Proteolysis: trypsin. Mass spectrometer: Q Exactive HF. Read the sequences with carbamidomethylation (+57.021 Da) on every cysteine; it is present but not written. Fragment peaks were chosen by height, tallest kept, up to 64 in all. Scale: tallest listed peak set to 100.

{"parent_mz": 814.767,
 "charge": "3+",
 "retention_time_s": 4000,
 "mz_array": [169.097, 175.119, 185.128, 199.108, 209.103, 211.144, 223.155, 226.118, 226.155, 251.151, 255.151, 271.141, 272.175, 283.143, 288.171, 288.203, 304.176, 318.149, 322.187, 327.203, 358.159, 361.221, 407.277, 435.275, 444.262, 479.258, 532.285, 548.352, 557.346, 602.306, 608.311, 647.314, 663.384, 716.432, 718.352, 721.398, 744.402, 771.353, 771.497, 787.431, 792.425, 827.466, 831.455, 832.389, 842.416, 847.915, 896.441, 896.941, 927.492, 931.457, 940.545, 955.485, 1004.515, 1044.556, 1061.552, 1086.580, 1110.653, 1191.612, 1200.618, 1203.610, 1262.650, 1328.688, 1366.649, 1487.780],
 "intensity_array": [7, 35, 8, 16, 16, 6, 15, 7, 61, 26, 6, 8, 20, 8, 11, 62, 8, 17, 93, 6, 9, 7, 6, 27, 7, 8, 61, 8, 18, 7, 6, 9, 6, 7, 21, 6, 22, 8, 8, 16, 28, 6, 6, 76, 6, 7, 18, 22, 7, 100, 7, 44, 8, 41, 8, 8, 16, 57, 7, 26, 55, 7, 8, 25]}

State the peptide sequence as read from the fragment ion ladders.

A neutral mass of 2441.279 Da follows from the precursor at m/z 814.767 with charge 3+.

y ions: C-terminus first, starting mass water plus a proton (19.018):
y1 175.119: +156.101 = R
y ion 532.285: +357.166 = unidentified residues
y ion 647.314: +115.029 = D
y ion 718.352: +71.038 = A
y ion 832.389: +114.037 = N
y ion 931.457: +99.068 = V
y ion 1044.556: +113.099 = L/I
y ion 1191.612: +147.056 = F
y ion 1262.650: +71.038 = A
y ion 1487.780: +225.130 = perhaps K + P, or P + Q (order unknown)
Delta mass, final y ion to intact peptide (MH+): 954.51 = unidentified residues

Stepping through the b ions from the N-terminus, beginning from a proton (1.007):
b2 185.128: +184.121 = perhaps A + L/I (order unknown)
b3 322.187: +137.059 = H
b4 435.275: +113.088 = L/I
b5 548.352: +113.077 = L/I
b6 663.384: +115.032 = D
b7 792.425: +129.041 = E
b8 955.485: +163.060 = Y

From these steps alone: {184.121}HLLDEY{225.130}AFLVNAD{357.166}R. I and L are not distinguished.

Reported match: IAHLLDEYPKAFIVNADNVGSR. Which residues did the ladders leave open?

The gap of 184.121 is IA, calculated 184.121.
The gap of 225.130 is PK, calculated 225.148.
The gap of 357.166 is NVGS, calculated 357.165.
Its calculated mass is 2441.270 Da, and the precursor gives 2441.279.

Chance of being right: 0.99
Matched peaks:
* 175.119 = y1
* 185.128 = b2
* 209.103 = int AH
* 223.155 = int HL-CO
* 226.155 = int PK
* 251.151 = int HL
* 271.141 = int NVG
* 304.176 = b3-H2O
* 322.187 = b3
* 327.203 = int IVN
* 358.159 = int LDE
* 407.277 = a4
* 435.275 = b4
* 444.262 = int PKAF
* 479.258 = int HLLD
* 532.285 = y5
* 548.352 = b5
* 557.346 = int PKAFI
* 647.314 = y6
* 663.384 = b6
* 718.352 = y7
* 744.402 = y14^2
* 792.425 = b7
* 832.389 = y8
* 927.492 = a8
* 931.457 = y9
* 955.485 = b8
* 1004.515 = y18^2
* 1044.556 = y10
* 1191.612 = y11
* 1262.650 = y12
* 1487.780 = y14